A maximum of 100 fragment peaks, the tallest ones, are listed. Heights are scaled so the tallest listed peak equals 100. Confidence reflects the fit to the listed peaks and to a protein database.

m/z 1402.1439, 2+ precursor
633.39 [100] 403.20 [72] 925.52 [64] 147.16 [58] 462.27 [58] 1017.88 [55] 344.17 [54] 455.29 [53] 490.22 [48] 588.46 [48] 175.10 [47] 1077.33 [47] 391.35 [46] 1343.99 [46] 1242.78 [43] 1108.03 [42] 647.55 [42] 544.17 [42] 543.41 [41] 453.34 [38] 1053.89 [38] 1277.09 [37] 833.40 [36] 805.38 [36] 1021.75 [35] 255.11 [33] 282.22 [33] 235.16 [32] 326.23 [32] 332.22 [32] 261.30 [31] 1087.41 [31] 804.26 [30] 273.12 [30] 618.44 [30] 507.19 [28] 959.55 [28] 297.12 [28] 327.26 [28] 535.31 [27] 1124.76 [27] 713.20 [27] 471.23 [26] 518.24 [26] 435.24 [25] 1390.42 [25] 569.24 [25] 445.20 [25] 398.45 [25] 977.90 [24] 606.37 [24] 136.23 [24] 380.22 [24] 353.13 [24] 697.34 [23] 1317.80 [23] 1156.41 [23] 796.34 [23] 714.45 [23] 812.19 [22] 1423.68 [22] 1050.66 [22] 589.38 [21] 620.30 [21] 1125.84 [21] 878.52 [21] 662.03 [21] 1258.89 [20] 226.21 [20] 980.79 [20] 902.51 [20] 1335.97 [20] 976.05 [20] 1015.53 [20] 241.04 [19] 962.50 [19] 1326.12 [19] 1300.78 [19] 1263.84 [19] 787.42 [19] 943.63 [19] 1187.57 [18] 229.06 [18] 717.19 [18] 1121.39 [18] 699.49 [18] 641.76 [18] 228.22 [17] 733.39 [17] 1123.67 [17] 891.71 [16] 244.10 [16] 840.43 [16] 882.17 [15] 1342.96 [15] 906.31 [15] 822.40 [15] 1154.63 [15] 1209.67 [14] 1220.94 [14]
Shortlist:
- NGTAYVQAGGGVVADSNGPYEYTEAANK | 0.99
Modifications: none; Elemental formula: C120H179N33O45; Monoisotopic mass: 2802.2733 Da; Matched intensity: 28%; Bonds covered: 13 of 27; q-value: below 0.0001; From protein: Anthranilate synthase component 1 (trpE, A0QX93); Position in protein: 480-507; Precursor neutral mass: 2802.273 Da; Residues the ladder does not order: N1-T3, Q7-A8, G9-N17, G18-Y20, T23-E24
Annotated peaks:
mz,ion
136.23,immonium Y
147.16,y1
255.11,b3-H2O
261.30,y2
273.12,b3
326.23,b4-H2O
332.22,y3
344.17,b4
403.20,y4
490.22,b5-NH3
507.19,b5
606.37,b6
633.39,y6
787.42,b8-H2O
796.34,y7
805.38,b8
902.51,b10-NH3
925.52,y8
959.55,b11-NH3
1242.78,y11

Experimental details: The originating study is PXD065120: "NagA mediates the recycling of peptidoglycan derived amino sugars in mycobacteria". The sample was sourced from Mycolicibacterium smegmatis. Sample details: material: whole cells; medium: Middlebrook 7H9; time: mid-exponential phase (OD600 0.8); genotype: wild type. enzyme=trypsin. Acquired on Orbitrap Fusion. Expect fragment mass errors of up to 0.5 m/z.